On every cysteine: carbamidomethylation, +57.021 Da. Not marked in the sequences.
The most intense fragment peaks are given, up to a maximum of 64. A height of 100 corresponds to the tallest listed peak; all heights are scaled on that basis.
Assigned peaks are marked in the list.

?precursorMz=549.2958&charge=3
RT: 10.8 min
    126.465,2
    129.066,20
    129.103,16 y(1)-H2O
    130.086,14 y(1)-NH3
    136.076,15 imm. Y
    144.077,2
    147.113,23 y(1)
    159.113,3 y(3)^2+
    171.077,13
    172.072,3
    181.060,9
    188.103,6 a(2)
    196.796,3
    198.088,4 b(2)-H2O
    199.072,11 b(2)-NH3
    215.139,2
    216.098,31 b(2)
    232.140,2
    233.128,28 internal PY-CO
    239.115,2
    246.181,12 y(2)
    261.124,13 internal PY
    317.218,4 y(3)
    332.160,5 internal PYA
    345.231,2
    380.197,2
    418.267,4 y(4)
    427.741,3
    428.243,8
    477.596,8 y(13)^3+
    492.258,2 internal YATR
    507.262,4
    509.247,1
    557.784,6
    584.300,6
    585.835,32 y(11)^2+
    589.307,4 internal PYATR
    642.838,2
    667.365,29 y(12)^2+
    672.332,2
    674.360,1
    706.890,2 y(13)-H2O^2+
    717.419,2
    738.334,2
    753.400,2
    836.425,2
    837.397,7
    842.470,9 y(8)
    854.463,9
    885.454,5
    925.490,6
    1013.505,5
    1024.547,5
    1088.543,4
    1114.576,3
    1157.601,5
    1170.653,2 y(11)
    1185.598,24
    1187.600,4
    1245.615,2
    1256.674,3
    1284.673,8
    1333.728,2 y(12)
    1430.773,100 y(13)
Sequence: TNPYATRPAQQTAVK
Confidence: confident, 99%
PTMs: none | Monoisotopic mass: 1644.8584 Da | Error: +4.4 ppm | Intensity explained: 67% | Bond coverage: 8 of 14 | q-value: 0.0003 | Protein: PCI domain-containing protein (SMACR_06143, A0A8S8ZEF2) | Organism: Sordaria macrospora

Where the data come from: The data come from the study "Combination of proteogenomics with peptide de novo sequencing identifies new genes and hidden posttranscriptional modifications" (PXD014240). Sampled organism(s): Sordaria macrospora. Experimental condition: strain: R19027 (wild type); genotype: wild type; genome: PRJNA391581; material: mycelium; time: 7 days; medium: BMM liquid medium; method: trypsin digestion, pH 8. Digestion was done with trypsin.